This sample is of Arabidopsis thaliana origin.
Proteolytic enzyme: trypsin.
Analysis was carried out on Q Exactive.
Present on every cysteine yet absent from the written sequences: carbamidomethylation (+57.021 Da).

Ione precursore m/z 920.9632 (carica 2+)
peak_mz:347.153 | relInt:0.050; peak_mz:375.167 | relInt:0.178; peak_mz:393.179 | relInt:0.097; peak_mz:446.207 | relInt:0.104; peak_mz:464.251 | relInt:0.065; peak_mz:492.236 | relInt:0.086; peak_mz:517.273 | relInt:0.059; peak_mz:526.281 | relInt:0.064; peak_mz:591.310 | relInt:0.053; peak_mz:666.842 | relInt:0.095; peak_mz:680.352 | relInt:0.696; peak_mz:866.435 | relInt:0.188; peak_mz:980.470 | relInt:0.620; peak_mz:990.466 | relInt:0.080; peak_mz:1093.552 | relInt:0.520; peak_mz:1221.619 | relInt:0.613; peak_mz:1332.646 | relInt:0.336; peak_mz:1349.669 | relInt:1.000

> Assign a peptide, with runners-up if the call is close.
AYSAVQQINWPGGFFR
Confidence: 0.99
Runners-up: nothing close

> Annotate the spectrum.
- 375.167: b4-H2O
- 393.179: b4
- 464.251: a5
- 492.236: b5
- 526.281: y4
- 680.352: y6
- 866.435: y7
- 980.470: y8
- 1093.552: y9
- 1221.619: y10
- 1332.646: y11-NH3
- 1349.669: y11

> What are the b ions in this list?
b4 and b5.

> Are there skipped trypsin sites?
No site was missed.

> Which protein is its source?
Phosphoribosylamine--glycine ligase, chloroplastic (PUR2, P52420), residues 499 to 514 (shared; other genes: 1).